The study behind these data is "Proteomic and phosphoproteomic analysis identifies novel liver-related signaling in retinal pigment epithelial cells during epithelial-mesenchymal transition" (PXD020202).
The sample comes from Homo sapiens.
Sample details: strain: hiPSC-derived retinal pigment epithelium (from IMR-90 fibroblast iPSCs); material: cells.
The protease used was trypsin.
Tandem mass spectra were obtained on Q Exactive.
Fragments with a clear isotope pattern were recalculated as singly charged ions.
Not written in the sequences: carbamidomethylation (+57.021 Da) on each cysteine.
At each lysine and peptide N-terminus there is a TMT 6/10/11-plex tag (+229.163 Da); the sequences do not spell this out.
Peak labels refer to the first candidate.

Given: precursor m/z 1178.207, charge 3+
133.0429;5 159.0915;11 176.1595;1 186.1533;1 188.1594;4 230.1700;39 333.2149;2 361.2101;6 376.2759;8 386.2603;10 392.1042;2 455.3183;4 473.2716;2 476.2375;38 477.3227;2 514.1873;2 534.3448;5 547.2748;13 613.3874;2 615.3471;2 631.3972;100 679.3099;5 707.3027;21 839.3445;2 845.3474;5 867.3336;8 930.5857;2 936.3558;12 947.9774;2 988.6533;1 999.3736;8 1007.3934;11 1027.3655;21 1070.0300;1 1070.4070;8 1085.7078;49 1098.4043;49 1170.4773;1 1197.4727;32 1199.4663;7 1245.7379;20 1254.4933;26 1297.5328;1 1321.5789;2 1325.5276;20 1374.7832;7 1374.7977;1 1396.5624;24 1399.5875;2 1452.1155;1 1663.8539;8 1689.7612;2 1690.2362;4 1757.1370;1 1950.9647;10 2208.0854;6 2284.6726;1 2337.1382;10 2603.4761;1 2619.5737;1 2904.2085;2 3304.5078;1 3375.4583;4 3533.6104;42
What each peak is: 376.2759 = y(1) +K, 477.3227 = y(2) +T, 534.3448 = y(3) +G, 631.3972 = y(4) +P, 988.6533 = y(5) +K, 1085.7078 = y(6) +P, 1245.7379 = y(7) +C, 1374.7832 = y(8) +E, 1663.8539 = y(10) +CE, 1950.9647 = y(13) +GTE, 2208.0854 = y(15) +AW, 361.2101 = b(1) +M, 476.2375 = b(2) +D, 547.2748 = b(3) +A, 707.3027 = b(4) +C, 867.3336 = b(5) +C, 1027.3655 = b(6) +C, 1098.4043 = b(7) +A, 1197.4727 = b(8) +V, 1254.4933 = b(9) +G, 1325.5276 = b(10) +A, 1396.5624 = b(11) +A, 613.3874 = y(4)-H2O, 333.2149 = a(1), 679.3099 = a(4), 839.3445 = a(5), 999.3736 = a(6), 1070.4070 = a(7), 1297.5328 = a(10), 392.1042 = int. ACC, 455.3183 = int. PK, 615.3471 = int. CPK, 133.0429 = imm C(cam), 159.0915 = imm W, 230.1700 = whole tag
Peptide: MDACCCAVGAAWGTECEECPKPGTK
P(correct): 0.99
Modified residues: only the fixed ones; Formula: C137[13C]12H237N36[15N]3O47S6; Calculated monoisotopic mass: 3531.5992 Da; Share of listed intensity explained: 80%; Bonds covered: 21 of 24; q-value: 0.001; Order taken from the database: G13-E15, C16-E17